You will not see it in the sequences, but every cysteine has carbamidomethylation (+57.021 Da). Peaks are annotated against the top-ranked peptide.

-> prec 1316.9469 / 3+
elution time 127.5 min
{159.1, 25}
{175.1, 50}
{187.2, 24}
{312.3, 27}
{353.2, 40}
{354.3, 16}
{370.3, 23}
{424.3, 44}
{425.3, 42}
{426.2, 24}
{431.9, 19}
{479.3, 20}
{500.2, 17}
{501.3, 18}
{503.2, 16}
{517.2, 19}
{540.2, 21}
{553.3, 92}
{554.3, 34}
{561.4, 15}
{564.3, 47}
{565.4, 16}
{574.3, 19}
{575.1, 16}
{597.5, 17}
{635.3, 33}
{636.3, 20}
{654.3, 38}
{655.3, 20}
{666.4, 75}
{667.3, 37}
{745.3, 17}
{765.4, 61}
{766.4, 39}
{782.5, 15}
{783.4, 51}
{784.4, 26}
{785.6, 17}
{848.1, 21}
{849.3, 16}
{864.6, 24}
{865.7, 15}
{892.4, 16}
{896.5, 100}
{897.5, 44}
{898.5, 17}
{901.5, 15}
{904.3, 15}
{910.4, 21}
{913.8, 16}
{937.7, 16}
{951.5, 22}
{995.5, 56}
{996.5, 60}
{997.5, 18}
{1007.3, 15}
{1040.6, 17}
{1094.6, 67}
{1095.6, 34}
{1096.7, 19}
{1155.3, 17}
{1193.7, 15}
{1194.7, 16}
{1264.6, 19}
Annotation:
a(2)	159.1
y(1)	175.1
b(2)	187.2
y(2)	312.3
b(7)²⁺	353.2
b(4)-H2O	370.3
y(3)	425.3
b(5)-H2O	517.2
y(4)	540.2
a(6)	564.3
b(6)-H2O	574.3
y(10)²⁺	597.5
y(5)	654.3
y(5) iso1	655.3
b(8)-NH3	745.3
y(6)-H2O	765.4
y(6)-H2O iso1	766.4
y(6)	783.4
y(6) iso1	784.4
b(9)-NH3	892.4
y(7)	896.5
y(7) iso1	897.5
b(19)²⁺ or y(26)³⁺	913.8
y(28)³⁺	951.5
y(8)	995.5
b(10)	1040.6
y(9)	1094.6
y(9) iso1	1095.6
y(10)	1193.7
y(11)	1264.6
Candidate sequences:
- SVNSM(ox)GLGM(ox)MGGGSLDDALGELETGSADAVVVLENDLHR [50%]
- SVNSM(ox)GLGMM(ox)GGGSLDDALGELETGSADAVVVLENDLHR [35%]
The peaks do not settle the modification site.
Neutral mass: 3947.819 Da

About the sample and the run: Taxonomy: Salmonella phage SPN3US. Experimental condition: material: cells; medium: M9CA medium with glucose. Proteins were subjected to digestion with trypsin. Mass spectrometer used: Orbitrap Fusion Lumos. Fragments were measured at unit resolution, so match them within 0.5 m/z.